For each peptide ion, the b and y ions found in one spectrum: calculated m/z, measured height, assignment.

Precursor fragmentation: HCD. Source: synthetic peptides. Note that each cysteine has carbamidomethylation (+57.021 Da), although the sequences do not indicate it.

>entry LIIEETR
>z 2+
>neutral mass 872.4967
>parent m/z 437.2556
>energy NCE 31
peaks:
175.119[0.138] = y(1)
227.175[0.260] = b(2)
267.630[0.001] = y(4)++
276.167[0.144] = y(2)
324.172[0.043] = y(5)++
340.259[0.010] = b(3)
405.209[0.118] = y(3)
469.302[0.002] = b(4)
534.252[0.274] = y(4)
598.345[0.002] = b(5)
647.336[1.000] = y(5)
699.392[0.002] = b(6)
760.420[0.097] = y(6)
$$$$

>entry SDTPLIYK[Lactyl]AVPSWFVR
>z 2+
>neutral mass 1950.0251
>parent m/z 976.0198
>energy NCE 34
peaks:
175.119[0.826] = y(1)
203.066[0.124] = b(2)
274.187[0.023] = y(2)
304.114[0.087] = b(3)
401.167[0.074] = b(4)
421.256[0.110] = y(3)
514.251[0.153] = b(5)
607.335[0.032] = y(4)
627.335[0.066] = b(6)
790.398[0.034] = b(7)
791.420[0.976] = y(6)
890.488[0.272] = y(7)
961.525[0.696] = y(8)
990.514[0.039] = b(8)
1161.641[0.482] = y(9)
1324.705[1.000] = y(10)
1437.789[0.290] = y(11)
1550.873[0.058] = y(12)
1647.926[0.041] = y(13)
$$$$

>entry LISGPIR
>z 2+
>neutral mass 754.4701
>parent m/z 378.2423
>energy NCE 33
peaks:
175.119[0.344] = y(1)
227.175[0.166] = b(2)
442.277[0.115] = y(4)
529.309[1.000] = y(5)
642.393[0.231] = y(6)
$$$$

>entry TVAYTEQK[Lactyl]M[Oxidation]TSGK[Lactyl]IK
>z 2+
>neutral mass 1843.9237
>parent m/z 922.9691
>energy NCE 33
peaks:
147.113[0.237] = y(1)
201.123[0.641] = b(2)
260.197[0.089] = y(2)
272.160[1.000] = b(3)
460.313[0.074] = y(3)
517.334[0.168] = y(4)
604.366[0.227] = y(5)
705.414[0.283] = y(6)
852.450[0.334] = y(7)
1052.566[0.155] = y(8)
1140.524[0.111] = b(9)
1180.624[0.099] = y(9)
1309.667[0.206] = y(10)
1410.714[0.280] = y(11)
$$$$

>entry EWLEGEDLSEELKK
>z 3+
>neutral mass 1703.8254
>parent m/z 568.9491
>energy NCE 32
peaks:
147.113[0.970] = y(1)
259.171[0.040] = y(4)++
275.208[0.095] = y(2)
316.129[0.681] = b(2)
388.292[0.222] = y(3)
481.264[0.516] = y(8)++
517.334[0.104] = y(4)
545.785[0.150] = y(9)++
558.256[0.323] = b(4)
574.296[0.789] = y(10)++
638.817[0.517] = y(11)++
695.359[0.362] = y(12)++
733.409[1.000] = y(6)
744.320[0.108] = b(6)
779.867[0.079] = b(13)++
788.399[0.063] = y(13)++
846.493[0.278] = y(7)
961.520[0.617] = y(8)
1090.563[0.032] = y(9)
1147.584[0.284] = y(10)
1276.627[0.127] = y(11)
$$$$

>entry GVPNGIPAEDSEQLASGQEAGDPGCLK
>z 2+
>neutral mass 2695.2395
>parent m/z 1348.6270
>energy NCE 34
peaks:
260.197[0.030] = y(2)
477.249[0.041] = y(4)
574.302[1.000] = y(5)
746.350[0.052] = y(7)
817.387[0.054] = y(8)
946.430[0.065] = y(9)
1131.510[0.065] = y(11)
1218.542[0.123] = y(12)
1289.579[0.077] = y(13)
$$$$

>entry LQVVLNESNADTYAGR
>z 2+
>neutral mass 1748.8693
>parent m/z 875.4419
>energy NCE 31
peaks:
175.119[0.077] = y(1)
232.140[0.068] = y(2)
242.150[1.000] = b(2)
303.178[0.044] = y(3)
341.218[0.603] = b(3)
440.287[0.142] = b(4)
466.241[0.078] = y(4)
477.717[0.007] = y(9)++
553.371[0.030] = b(5)
567.289[0.166] = y(5)
655.802[0.006] = y(12)++
667.414[0.003] = b(6)
682.315[0.106] = y(6)
705.336[0.002] = y(13)++
753.353[0.071] = y(7)
796.456[0.032] = b(7)
818.900[0.010] = y(15)++
867.396[0.082] = y(8)
883.488[0.006] = b(8)
954.428[0.256] = y(9)
1083.470[0.187] = y(10)
1197.513[0.518] = y(11)
1284.643[0.003] = b(12)
1310.597[0.348] = y(12)
1409.666[0.260] = y(13)
1508.734[0.139] = y(14)
$$$$

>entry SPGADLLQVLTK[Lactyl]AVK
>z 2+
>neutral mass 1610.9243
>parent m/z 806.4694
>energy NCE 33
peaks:
147.113[0.341] = y(1)
185.092[0.409] = b(2)
242.114[0.650] = b(3)
246.181[0.176] = y(2)
313.151[0.320] = b(4)
317.218[0.244] = y(3)
428.178[0.536] = b(5)
517.334[0.275] = y(4)
536.342[0.029] = y(9)++
541.262[0.414] = b(6)
618.382[0.511] = y(5)
654.346[0.175] = b(7)
731.466[0.721] = y(6)
762.953[0.245] = y(14)++
782.404[0.125] = b(8)
830.535[0.717] = y(7)
881.473[0.138] = b(9)
958.593[1.000] = y(8)
994.557[0.091] = b(10)
1071.677[0.957] = y(9)
1184.761[0.349] = y(10)
1299.788[0.536] = y(11)
1370.825[0.133] = y(12)
1427.847[0.385] = y(13)
$$$$

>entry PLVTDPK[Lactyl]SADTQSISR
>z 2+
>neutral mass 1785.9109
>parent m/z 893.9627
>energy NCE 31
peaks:
175.119[0.136] = y(1)
211.144[1.000] = b(2)
262.151[0.095] = y(2)
310.213[0.364] = b(3)
375.235[0.018] = y(3)
411.260[0.149] = b(4)
439.222[0.015] = y(8)++
462.267[0.065] = y(4)
491.266[0.003] = b(9)++
526.287[0.361] = b(5)
582.796[0.014] = y(10)++
590.326[0.015] = y(5)
623.340[0.024] = b(6)
631.323[0.362] = y(11)++
663.333[0.002] = b(12)++
688.836[0.021] = y(12)++
691.373[0.196] = y(6)
739.360[0.023] = y(13)++
788.894[0.002] = y(14)++
806.400[0.034] = y(7)
823.456[0.011] = b(7)
877.437[0.181] = y(8)
910.488[0.006] = b(8)
964.469[0.262] = y(9)
981.525[0.007] = b(9)
1096.552[0.008] = b(10)
1164.585[0.057] = y(10)
1197.600[0.001] = b(11)
1261.638[1.000] = y(11)
1376.665[0.112] = y(12)
1477.713[0.279] = y(13)
1576.781[0.056] = y(14)
1689.865[0.007] = y(15)
$$$$

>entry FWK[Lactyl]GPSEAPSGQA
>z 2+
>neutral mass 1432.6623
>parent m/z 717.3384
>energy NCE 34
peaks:
218.114[0.126] = y(2)
275.135[0.134] = y(3)
334.155[0.188] = b(2)
362.167[0.077] = y(4)
459.220[1.000] = y(5)
488.232[0.024] = b(8)++
530.257[0.315] = y(6)
534.271[0.345] = b(3)
591.293[0.142] = b(4)
659.299[0.059] = y(7)
688.345[0.027] = b(5)
843.384[0.030] = y(9)
900.406[0.053] = y(10)
904.420[0.170] = b(7)
975.457[0.228] = b(8)
1100.522[0.019] = y(11)
1216.563[0.031] = b(11)
$$$$

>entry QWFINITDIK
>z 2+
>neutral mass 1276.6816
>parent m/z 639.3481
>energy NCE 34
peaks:
147.113[0.571] = y(1)
260.197[0.801] = y(2)
315.145[0.208] = b(2)
375.224[0.174] = y(3)
462.214[0.107] = b(3)
476.271[0.476] = y(4)
589.356[0.262] = y(5)
703.398[1.000] = y(6)
816.483[0.631] = y(7)
963.551[0.771] = y(8)
1149.630[0.062] = y(9)
$$$$

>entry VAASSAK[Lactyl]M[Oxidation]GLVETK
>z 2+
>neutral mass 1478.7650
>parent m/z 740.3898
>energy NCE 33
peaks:
147.113[0.363] = y(1)
171.113[1.000] = b(2)
242.150[0.484] = b(3)
248.160[0.389] = y(2)
329.182[0.110] = b(4)
377.203[0.190] = y(3)
446.216[0.061] = b(9)++
476.271[0.224] = y(4)
497.268[0.082] = y(8)++
532.786[0.069] = y(9)++
646.377[0.301] = y(6)
793.412[0.360] = y(7)
993.529[0.296] = y(8)
1004.508[0.093] = b(10)
1064.566[0.275] = y(9)
1151.598[0.247] = y(10)
1238.630[0.299] = y(11)
1309.667[0.175] = y(12)
$$$$

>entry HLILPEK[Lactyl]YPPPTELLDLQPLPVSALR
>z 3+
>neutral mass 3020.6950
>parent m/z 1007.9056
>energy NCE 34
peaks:
175.119[0.154] = y(1)
251.150[0.083] = b(2)
288.203[0.033] = y(2)
359.240[0.023] = y(3)
364.234[0.087] = b(3)
446.272[0.035] = y(4)
477.318[0.160] = b(4)
582.327[0.028] = b(9)++
642.393[0.133] = y(6)
794.424[0.023] = b(13)++
852.530[1.000] = y(8)
903.530[0.098] = b(7)
978.562[0.057] = y(18)++
980.589[0.158] = y(9)
1066.593[0.463] = b(8)
1093.673[0.087] = y(10)
1163.646[0.071] = b(9)
1208.700[0.141] = y(11)
1587.842[0.039] = b(13)
$$$$

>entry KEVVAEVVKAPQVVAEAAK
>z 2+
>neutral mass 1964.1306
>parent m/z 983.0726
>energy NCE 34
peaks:
147.113[0.104] = y(1)
218.150[0.057] = y(2)
258.145[0.045] = b(2)
357.213[0.161] = b(3)
456.282[0.101] = b(4)
527.319[0.105] = b(5)
656.361[0.049] = b(6)
755.430[0.773] = b(7)
755.435[0.773] = y(15)++
983.552[0.261] = y(10)
1509.864[1.000] = y(15)
$$$$